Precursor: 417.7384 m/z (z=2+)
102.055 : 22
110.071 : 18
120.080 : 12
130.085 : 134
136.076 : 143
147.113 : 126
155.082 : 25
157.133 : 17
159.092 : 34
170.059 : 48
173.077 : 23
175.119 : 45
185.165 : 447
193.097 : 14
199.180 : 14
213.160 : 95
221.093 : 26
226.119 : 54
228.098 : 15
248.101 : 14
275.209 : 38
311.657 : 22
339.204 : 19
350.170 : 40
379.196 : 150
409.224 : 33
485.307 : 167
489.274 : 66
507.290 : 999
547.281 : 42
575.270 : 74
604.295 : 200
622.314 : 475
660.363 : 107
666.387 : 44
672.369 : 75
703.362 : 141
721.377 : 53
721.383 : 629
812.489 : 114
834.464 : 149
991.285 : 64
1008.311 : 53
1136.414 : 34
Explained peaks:
721.38	y6
622.31	y5
185.17	a2
604.30	y5-18
485.31	y4
834.46	parent
703.36	y6-18
130.09	y1-17
147.11	y1
213.16	b2
575.27	b5
226.12	int. PQ
547.28	a5
350.17	b3
409.22	parent-17^2+
311.66	y5^2+
339.20	int. PQI
Best hit: IVDPQIK with a sodium ion in place of a proton (+21.982 Da); the site is not settled (90%)

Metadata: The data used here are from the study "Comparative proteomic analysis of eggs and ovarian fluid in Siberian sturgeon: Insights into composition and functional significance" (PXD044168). The sample under study is from Acipenser baerii. The protease here was trypsin. Acquisition instrument: Orbitrap Exploris 480.